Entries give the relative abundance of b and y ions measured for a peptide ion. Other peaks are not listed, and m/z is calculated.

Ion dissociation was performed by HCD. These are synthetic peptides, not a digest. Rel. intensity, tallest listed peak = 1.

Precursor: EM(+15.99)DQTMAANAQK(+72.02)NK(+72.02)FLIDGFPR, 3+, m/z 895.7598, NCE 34
175.119 , 0.373 [y1]
272.172 , 0.577 [y2]
277.085 , 0.093 [b2]
392.112 , 0.047 [b3]
419.240 , 0.097 [y3]
476.262 , 1.000 [y4]
520.171 , 0.053 [b4]
591.289 , 0.665 [y5]
621.218 , 0.097 [b5]
704.373 , 0.546 [y6]
752.259 , 0.054 [b6]
817.457 , 0.600 [y7]
894.333 , 0.073 [b8]
964.525 , 0.842 [y8]
1079.413 , 0.078 [b10]
1164.641 , 0.217 [y9]
1278.684 , 0.684 [y10]
1478.800 , 0.263 [y11]

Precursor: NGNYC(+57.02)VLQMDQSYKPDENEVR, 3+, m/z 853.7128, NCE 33
172.072 , 0.226 [b2]
175.119 , 0.216 [y1]
274.187 , 0.167 [y2]
286.115 , 0.201 [b3]
449.178 , 0.123 [b4]
517.273 , 0.072 [y4]
646.315 , 0.194 [y5]
682.826 , 0.068 [y11^2]
740.339 , 0.106 [y12^2]
761.342 , 0.078 [y6]
805.859 , 0.185 [y13^2]
858.395 , 1.000 [y7]
869.889 , 0.150 [y14^2]
926.431 , 0.346 [y15^2]
975.965 , 0.115 [y16^2]
986.490 , 0.230 [y8]
1055.980 , 0.230 [y17^2]
1137.512 , 0.098 [y18^2]
1236.585 , 0.181 [y10]
1364.644 , 0.103 [y11]
1479.671 , 0.145 [y12]
1610.712 , 0.114 [y13]

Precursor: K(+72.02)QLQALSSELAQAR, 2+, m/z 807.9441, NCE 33
175.119 , 0.177 [y1]
246.156 , 0.083 [y2]
329.182 , 0.831 [b2]
374.215 , 0.081 [y3]
442.266 , 0.347 [b3]
445.252 , 0.115 [y4]
558.336 , 0.118 [y5]
570.325 , 0.069 [b4]
641.362 , 0.076 [b5]
687.378 , 0.076 [y6]
754.446 , 0.015 [b6]
774.410 , 0.253 [y7]
861.442 , 0.775 [y8]
974.527 , 0.645 [y9]
1045.564 , 0.793 [y10]
1173.622 , 0.721 [y11]
1286.706 , 1.000 [y12]
1414.765 , 0.084 [y13]

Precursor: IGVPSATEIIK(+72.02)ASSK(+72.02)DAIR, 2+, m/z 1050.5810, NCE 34
171.113 , 0.105 [b2]
175.119 , 0.438 [y1]
270.181 , 0.064 [b3]
288.203 , 0.119 [y2]
359.240 , 0.134 [y3]
367.234 , 0.085 [b4]
454.266 , 1.000 [b5]
761.415 , 0.095 [y6]
848.447 , 0.318 [y7]
919.484 , 0.383 [y8]
1119.600 , 0.442 [y9]
1232.684 , 0.335 [y10]
1345.769 , 0.181 [y11]
1474.811 , 0.120 [y12]
1575.859 , 0.123 [y13]

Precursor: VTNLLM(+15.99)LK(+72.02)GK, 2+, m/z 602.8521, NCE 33
147.113 , 0.229 [y1]
201.123 , 0.465 [b2]
204.134 , 0.383 [y2]
315.166 , 0.381 [b3]
404.250 , 0.465 [y3]
428.250 , 0.130 [b4]
445.773 , 0.058 [y7^2]
517.334 , 0.391 [y4]
664.370 , 0.827 [y5]
777.454 , 1.000 [y6]
890.538 , 0.416 [y7]
1004.581 , 0.553 [y8]
1105.629 , 0.255 [y9]

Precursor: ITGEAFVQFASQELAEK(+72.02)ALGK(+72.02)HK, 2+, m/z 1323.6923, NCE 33
147.113 , 0.083 [y1]
215.139 , 0.227 [b2]
272.160 , 0.095 [b3]
284.172 , 0.528 [y2]
401.203 , 0.237 [b4]
472.240 , 0.235 [b5]
484.288 , 0.288 [y3]
541.309 , 1.000 [y4]
619.309 , 0.447 [b6]
654.393 , 0.637 [y5]
718.377 , 0.204 [b7]
725.430 , 0.727 [y6]
827.444 , 0.057 [y14^2]
846.436 , 0.165 [b8]
900.978 , 0.033 [y15^2]
925.547 , 0.705 [y7]
993.504 , 0.149 [b9]
1014.542 , 0.038 [y17^2]
1054.589 , 0.494 [y8]
1064.541 , 0.055 [b10]
1125.626 , 0.701 [y9]
1238.710 , 0.541 [y10]
1367.753 , 0.395 [y11]
1495.812 , 0.191 [y12]
1582.844 , 0.903 [y13]
1653.881 , 0.704 [y14]
1800.949 , 0.618 [y15]
1929.008 , 0.341 [y16]